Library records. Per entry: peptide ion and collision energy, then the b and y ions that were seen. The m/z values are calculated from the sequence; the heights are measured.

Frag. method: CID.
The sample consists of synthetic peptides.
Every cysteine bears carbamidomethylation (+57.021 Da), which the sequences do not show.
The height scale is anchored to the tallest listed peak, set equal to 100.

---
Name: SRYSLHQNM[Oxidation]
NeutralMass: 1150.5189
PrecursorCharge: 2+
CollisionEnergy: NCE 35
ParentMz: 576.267
Mz: [166.053, 244.140, 280.096, 373.169, 407.204, 408.155, 436.722, 454.700, 494.236, 532.751, 545.214, 607.320, 658.298, 744.379, 745.330, 872.437, 908.393, 986.480]
height: [5, 5, 14, 6, 2, 15, 20, 2, 83, 2, 100, 25, 3, 56, 20, 28, 6, 11]
assignment: ["y1", "b2", "y2", "y6(2+)", "b3", "y3", "b7(2+)", "y7(2+)", "b4", "y8(2+)", "y4", "b5", "y5", "b6", "y6", "b7", "y7", "b8"]

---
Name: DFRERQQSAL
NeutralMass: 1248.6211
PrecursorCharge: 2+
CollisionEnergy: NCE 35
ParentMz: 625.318
Mz: [494.270, 548.246, 559.771, 567.804, 702.389, 831.432, 987.533]
height: [2, 2, 5, 100, 3, 1, 2]
assignment: ["y8(2+)", "b4", "b9(2+)", "y9(2+)", "y6", "y7", "y8"]

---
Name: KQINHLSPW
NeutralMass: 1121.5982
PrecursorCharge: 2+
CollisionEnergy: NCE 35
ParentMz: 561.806
Mz: [205.097, 242.648, 257.161, 302.150, 311.177, 367.719, 370.245, 389.182, 411.235, 433.730, 459.761, 484.288, 497.759, 502.266, 621.347, 639.325, 734.431, 753.368, 821.463, 866.452, 918.516, 994.510]
height: [20, 2, 2, 100, 3, 3, 4, 25, 2, 4, 32, 3, 6, 7, 8, 7, 30, 7, 98, 4, 11, 5]
assignment: ["y1", "b4(2+)", "b2", "y2", "b5(2+)", "b6(2+)", "b3", "y3", "b7(2+)", "y7(2+)", "b8(2+)", "b4", "y8(2+)", "y4", "b5", "y5", "b6", "y6", "b7", "y7", "b8", "y8"]